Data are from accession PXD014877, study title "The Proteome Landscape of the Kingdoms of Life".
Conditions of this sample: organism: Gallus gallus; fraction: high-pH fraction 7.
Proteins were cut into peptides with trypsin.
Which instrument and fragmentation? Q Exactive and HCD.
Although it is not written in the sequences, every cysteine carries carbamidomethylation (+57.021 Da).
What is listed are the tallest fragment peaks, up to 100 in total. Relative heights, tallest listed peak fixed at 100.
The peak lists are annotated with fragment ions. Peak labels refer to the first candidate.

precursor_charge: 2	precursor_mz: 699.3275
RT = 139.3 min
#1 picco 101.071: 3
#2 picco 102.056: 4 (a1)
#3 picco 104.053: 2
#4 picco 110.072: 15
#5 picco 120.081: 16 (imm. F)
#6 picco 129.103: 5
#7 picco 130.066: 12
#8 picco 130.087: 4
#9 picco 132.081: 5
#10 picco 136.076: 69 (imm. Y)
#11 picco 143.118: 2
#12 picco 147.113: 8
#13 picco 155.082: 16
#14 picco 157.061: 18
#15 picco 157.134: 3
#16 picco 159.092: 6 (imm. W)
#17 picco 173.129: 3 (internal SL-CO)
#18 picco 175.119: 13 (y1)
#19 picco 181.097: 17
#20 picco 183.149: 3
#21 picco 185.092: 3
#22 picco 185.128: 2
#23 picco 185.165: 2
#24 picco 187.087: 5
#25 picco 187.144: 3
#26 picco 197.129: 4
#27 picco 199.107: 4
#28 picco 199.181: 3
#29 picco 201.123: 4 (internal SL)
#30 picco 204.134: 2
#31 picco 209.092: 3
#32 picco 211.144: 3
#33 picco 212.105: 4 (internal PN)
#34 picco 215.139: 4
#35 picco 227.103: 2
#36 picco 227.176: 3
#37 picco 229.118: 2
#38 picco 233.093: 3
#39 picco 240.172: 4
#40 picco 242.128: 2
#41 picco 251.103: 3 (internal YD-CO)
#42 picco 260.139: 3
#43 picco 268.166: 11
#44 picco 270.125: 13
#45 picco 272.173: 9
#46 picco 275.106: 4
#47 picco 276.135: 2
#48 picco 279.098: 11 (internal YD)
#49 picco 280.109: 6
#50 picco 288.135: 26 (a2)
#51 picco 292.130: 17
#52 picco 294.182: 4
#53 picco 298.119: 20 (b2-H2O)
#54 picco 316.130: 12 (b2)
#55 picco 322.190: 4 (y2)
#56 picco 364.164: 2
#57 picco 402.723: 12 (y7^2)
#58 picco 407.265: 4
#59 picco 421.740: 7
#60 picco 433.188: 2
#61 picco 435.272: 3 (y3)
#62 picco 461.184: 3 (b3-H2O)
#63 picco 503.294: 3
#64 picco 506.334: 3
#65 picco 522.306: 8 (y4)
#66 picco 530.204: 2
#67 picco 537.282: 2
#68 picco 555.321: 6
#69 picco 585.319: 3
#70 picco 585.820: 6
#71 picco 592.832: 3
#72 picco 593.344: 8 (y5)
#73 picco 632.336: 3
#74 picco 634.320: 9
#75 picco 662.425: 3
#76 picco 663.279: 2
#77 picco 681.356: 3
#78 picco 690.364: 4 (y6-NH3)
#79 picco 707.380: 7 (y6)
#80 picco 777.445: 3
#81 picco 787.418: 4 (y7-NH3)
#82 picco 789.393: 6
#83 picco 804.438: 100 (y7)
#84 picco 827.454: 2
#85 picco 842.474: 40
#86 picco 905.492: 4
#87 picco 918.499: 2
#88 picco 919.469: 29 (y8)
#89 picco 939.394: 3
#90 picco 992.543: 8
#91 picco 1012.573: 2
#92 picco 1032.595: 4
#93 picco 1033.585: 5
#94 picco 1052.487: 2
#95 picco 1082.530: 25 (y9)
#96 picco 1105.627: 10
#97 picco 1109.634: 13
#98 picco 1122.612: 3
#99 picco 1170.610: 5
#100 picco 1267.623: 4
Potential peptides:
1) EWYDPNASLFR	0.99
Mods: none
Elemental formula: C65H88N16O19
Bond coverage: 9 of 10
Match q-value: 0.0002
Neutral mass: 1396.640 Da
Termini: one end was not made by the enzyme